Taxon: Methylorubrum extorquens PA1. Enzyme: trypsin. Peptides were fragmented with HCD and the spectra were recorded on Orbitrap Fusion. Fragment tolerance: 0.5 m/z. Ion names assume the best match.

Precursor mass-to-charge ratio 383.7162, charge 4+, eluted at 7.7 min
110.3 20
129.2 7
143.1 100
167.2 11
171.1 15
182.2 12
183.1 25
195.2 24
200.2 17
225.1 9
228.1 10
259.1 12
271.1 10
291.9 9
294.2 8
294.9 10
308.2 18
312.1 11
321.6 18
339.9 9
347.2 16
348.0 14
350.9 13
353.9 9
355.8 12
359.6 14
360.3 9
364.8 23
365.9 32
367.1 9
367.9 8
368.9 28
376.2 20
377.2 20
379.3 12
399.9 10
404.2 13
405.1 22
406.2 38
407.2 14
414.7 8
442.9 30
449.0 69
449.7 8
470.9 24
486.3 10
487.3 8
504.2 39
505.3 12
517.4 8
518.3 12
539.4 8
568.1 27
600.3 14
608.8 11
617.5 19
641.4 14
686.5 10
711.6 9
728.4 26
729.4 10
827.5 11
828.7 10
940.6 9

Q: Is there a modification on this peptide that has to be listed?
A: No modifications to list.

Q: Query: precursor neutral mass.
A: 1530.836 Da. Working: subtract the proton mass 1.00728 from the m/z, then multiply by 4.

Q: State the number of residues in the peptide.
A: The peptide has 14 residues.

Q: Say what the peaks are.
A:
mz,ion
504.2,y4
641.4,y5 +H
728.4,y6 +S
827.5,y7 +V
414.7,y7++
940.6,y8 +L
470.9,y8++
539.4,y9++ +H
568.1,y10++ +G
617.5,y11++ +V
171.1,b2 +AV
129.2,y1-H2O
486.3,y4-H2O
143.1,a2
110.3,imm(H)
505.3,y4 M+1
729.4,y6 M+1

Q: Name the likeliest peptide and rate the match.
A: AVQVGHLVSHSNRK (prob. 99%)

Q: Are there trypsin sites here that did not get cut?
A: 1; cleavage was missed after R13.